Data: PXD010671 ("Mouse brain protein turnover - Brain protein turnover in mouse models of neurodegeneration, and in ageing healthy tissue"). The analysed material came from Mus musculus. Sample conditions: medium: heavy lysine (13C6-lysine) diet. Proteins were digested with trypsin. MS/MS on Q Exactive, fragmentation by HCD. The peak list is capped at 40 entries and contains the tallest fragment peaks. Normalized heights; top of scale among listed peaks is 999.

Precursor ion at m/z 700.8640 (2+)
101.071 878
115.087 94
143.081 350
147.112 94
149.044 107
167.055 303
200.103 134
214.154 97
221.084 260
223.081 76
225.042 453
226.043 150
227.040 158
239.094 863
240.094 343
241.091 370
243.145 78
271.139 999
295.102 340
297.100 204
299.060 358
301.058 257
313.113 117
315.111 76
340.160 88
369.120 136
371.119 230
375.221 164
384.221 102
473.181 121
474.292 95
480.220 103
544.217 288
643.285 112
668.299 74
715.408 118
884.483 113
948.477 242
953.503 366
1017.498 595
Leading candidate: unknown
Neutral mass: 1399.713 Da